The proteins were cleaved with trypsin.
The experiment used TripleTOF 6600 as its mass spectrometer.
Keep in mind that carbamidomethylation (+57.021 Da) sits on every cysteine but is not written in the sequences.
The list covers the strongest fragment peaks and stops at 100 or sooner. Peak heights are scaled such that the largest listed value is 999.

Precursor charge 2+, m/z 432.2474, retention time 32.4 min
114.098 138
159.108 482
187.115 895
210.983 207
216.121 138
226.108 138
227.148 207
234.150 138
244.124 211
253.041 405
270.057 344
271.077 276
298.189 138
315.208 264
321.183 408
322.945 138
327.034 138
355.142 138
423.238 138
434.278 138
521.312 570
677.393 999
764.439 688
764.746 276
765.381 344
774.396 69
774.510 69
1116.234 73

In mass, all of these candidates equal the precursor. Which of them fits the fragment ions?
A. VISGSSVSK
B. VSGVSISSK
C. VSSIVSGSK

Choice B (VSGVSISSK). Series b and y, matched ions: 2 for A, 8 for B and 4 for C.

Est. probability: 99%
Peak assignments: 159.108 (a2), 187.115 (b2), 234.150 (y2), 244.124 (b3), 321.183 (y3), 423.238 (precursor-H2O²⁺), 434.278 (y4), 521.312 (y5), 677.393 (y7), 764.439 (y8)